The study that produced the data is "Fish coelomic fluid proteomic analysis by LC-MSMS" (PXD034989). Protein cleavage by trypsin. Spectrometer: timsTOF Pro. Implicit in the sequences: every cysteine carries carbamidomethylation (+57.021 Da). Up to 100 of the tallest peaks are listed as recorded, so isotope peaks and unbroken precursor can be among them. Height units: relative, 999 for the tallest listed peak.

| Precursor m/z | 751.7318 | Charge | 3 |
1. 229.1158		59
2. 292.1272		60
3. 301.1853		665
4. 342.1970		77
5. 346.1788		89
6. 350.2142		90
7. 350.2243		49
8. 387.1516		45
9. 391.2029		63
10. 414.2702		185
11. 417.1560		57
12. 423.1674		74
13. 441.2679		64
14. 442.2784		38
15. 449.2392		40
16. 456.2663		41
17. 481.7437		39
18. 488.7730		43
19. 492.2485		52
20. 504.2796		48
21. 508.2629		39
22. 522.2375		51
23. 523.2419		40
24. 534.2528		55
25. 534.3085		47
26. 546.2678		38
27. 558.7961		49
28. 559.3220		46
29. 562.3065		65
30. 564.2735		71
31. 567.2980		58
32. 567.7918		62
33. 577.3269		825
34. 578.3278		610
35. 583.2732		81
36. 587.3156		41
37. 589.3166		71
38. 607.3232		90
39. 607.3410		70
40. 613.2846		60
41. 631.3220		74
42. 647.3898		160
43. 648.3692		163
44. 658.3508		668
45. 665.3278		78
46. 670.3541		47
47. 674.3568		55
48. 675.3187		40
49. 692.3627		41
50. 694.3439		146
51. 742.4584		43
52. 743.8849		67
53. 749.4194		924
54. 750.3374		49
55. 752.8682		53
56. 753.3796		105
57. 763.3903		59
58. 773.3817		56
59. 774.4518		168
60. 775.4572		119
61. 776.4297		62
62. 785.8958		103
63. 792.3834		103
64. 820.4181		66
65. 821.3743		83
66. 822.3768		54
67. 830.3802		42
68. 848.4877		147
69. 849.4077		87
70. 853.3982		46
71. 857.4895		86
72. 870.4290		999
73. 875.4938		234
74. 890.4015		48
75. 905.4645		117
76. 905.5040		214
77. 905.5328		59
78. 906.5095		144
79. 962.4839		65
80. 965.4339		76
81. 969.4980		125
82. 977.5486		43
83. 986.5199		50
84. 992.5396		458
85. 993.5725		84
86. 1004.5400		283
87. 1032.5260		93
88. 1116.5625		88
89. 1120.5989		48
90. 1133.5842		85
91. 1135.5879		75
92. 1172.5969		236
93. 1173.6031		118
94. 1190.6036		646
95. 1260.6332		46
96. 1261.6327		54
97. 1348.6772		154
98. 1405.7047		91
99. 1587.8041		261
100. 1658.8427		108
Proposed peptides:
1) DLLVHPVTEEGASGVTAYLPGK, confident
Modifications: none | Formula: C101H161N25O33 | Error: +2.1 ppm
Annotated peaks: 229.12: b2; 301.19: y3; 342.20: b3; 387.15: int(EEGA); 414.27: y4; 441.27: b4; 449.24: int(TAYL); 567.30: b10(2+); 577.33: y5; 578.33: y5+i; 613.28: int(PVTEEG); 631.32: b12(2+); 648.37: y6; 694.34: b14-H2O(2+); 743.88: b15-H2O(2+); 749.42: y7; 774.45: b7; 775.46: b7+i; 848.49: y8; 857.49: b8-H2O; 875.49: b8; 905.50: y9; 906.51: y9+i; 986.52: b9-H2O; 992.54: y10; 1004.54: b9; 1120.60: y12; 1133.58: b10; 1172.60: b11-H2O; 1173.60: b11-H2O+i; 1190.60: b11; 1261.63: b12; 1348.68: b13; 1405.70: b14; 1587.80: b16-H2O; 1658.84: b17-H2O